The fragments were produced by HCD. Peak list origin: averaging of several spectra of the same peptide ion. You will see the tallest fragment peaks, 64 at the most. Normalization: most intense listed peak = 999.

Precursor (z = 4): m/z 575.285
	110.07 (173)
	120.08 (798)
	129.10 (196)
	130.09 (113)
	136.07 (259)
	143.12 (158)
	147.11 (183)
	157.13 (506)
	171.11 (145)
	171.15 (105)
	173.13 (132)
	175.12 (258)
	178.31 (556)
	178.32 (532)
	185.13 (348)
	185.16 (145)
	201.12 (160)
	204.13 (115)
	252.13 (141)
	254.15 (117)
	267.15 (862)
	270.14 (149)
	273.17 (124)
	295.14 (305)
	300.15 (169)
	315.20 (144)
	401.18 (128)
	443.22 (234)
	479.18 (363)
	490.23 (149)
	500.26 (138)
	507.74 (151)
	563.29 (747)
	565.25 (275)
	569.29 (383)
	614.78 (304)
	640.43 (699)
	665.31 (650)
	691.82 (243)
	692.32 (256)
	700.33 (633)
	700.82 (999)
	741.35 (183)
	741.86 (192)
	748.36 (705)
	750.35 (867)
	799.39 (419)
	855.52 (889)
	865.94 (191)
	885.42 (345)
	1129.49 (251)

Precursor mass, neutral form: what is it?
With 1.00728 as the proton mass, (m/z − 1.00728) × 4 = 2297.111 Da.

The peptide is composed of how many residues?
It has 21 residues.

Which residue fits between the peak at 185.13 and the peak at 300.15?
With a residue mass of 115.03, aspartate (D) matches the gap of 115.02.

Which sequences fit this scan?
LADPTAMVVATVDEHGQPYQR
ID confidence: 99%

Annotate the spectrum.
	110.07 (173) imm(H)
	120.08 (798) unassigned
	129.10 (196) unassigned
	130.09 (113) unassigned
	136.07 (259) imm(Y)
	143.12 (158) int. VA-CO
	147.11 (183) unassigned
	157.13 (506) a2
	171.11 (145) int. VA
	171.15 (105) unassigned
	173.13 (132) int. TV-CO
	175.12 (258) y1
	178.31 (556) unassigned
	178.32 (532) unassigned
	185.13 (348) b2
	185.16 (145) unassigned
	201.12 (160) int. TV
	204.13 (115) unassigned
	252.13 (141) int. PTA-H2O
	254.15 (117) unassigned
	267.15 (862) unassigned
	270.14 (149) int. PTA
	273.17 (124) unassigned
	295.14 (305) unassigned
	300.15 (169) b3
	315.20 (144) unassigned
	401.18 (128) int. PTAM
	443.22 (234) y7²⁺
	479.18 (363) unassigned
	490.23 (149) unassigned
	500.26 (138) int. PTAMV
	507.74 (151) y8²⁺
	563.29 (747) y4
	565.25 (275) y9²⁺
	569.29 (383) b6
	614.78 (304) y10²⁺
	640.43 (699) unassigned
	665.31 (650) y11²⁺
	691.82 (243) y12-H2O²⁺
	692.32 (256) y12-H2O²⁺ iso1
	700.33 (633) b7
	700.82 (999) y12²⁺
	741.35 (183) y13-H2O²⁺
	741.86 (192) y13-H2O²⁺ iso1
	748.36 (705) y6
	750.35 (867) y13²⁺
	799.39 (419) b8
	855.52 (889) unassigned
	865.94 (191) unassigned
	885.42 (345) y7
	1129.49 (251) y9

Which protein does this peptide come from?
Pyridoxine/pyridoxamine 5'-phosphate oxidase (pdxH, P0AFI7), residues 47 to 67.

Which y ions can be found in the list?
y1, y4, y6, y7, y8, y9, y10, y11, y12 and y13.

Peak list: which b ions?
b2, b3, b6, b7 and b8.

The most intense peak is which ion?
m/z 700.82 is labelled y12²⁺, which refers to the last 12 residues (ATVDEHGQPYQR), charge 2+.